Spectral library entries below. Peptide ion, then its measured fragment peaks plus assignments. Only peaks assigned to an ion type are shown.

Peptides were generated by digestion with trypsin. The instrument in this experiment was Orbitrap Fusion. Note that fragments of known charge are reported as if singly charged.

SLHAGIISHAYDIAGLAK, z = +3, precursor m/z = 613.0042
110.072 999 imm(H)
129.103 246 y1-H2O
130.086 162 y1-NH3
136.076 61 imm(Y)
147.113 207 y1
173.129 274 a2
201.124 103 b2
218.151 186 y2
242.150 58 AGI internal
320.170 108 b3-H2O
338.182 184 b3
388.255 56 y4
409.218 75 b4
561.319 51 b6-H2O
579.323 114 b6
687.403 49 y7
779.437 59 b8
850.461 166 y8
921.505 169 y9
1265.621 121 b12
1636.878 72 y16
Posterior probability: 0.99

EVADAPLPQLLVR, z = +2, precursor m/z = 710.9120
101.071 60 imm(Q)
102.055 53 a1
175.119 122 y1
201.123 392 a2
211.108 86 b2-H2O
229.118 189 b2
258.109 78 ADA internal
282.144 105 b3-H2O
286.139 54 VAD internal
397.169 120 b4-H2O
415.184 108 b4
468.210 51 b5-H2O
725.466 376 y6
935.605 999 y8
1006.635 160 y9
1121.655 111 y10
1192.691 89 y11
Posterior probability: 0.99

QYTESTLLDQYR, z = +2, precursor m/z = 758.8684
101.071 629 a1
136.075 999 imm(Y)
175.119 510 y1
264.134 514 a2
274.121 321 b2-H2O
292.129 234 b2
376.149 255 b3-NH3
466.240 413 y3
694.346 368 y5
807.433 185 y6
995.513 701 y8
Posterior probability: 0.99

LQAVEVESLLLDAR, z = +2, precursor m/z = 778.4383
242.150 999 b2
246.156 717 y2
313.188 794 b3
787.460 313 y7
1015.581 249 y9
1144.622 749 y10
1314.725 352 y12
Posterior probability: 0.99